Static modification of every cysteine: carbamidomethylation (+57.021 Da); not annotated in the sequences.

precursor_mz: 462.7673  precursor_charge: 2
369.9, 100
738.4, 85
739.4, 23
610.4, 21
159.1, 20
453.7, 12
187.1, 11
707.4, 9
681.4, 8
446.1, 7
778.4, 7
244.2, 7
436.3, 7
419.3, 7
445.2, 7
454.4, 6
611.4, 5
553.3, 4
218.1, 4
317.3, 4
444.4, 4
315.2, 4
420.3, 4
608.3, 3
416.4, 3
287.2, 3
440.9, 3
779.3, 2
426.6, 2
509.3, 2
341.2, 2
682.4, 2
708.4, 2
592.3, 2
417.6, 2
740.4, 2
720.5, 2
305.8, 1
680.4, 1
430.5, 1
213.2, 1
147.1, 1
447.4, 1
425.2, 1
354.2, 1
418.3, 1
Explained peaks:
* 147.1 = y1
* 159.1 = a2
* 187.1 = b2
* 218.1 = y2
* 244.2 = b3
* 287.2 = a4
* 315.2 = b4
* 317.3 = y3
* 341.2 = y7(2+)
* 354.2 = b5-H2O
* 369.9 = y8(2+)
* 416.4 = y4
* 419.3 = y9(2+)
* 453.7 = parent-H2O(2+)
* 509.3 = b6
* 553.3 = y5
* 608.3 = b7
* 610.4 = y6
* 611.4 = y6+i
* 681.4 = y7
* 682.4 = y7+i
* 707.4 = b8
* 708.4 = b8+i
* 738.4 = y8
* 739.4 = y8+i
* 778.4 = b9
* 779.3 = b9+i
Interpretation: SVGAGHVVAK
Certainty: almost certain
PTMs: none
Elemental formula: C40H69N13O12
Precursor mass error: +1.3 ppm
Bond coverage: 9 of 9
Stretches of unproven order: none

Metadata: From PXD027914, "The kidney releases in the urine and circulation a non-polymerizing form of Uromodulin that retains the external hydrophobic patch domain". organism=Homo sapiens. Experimental condition: method: Orbitrap Fusion Lumos, trypsin digest, CID. Protein digestion was performed with trypsin. Ion dissociation was performed by CID. Expect fragment mass errors of up to 0.5 m/z.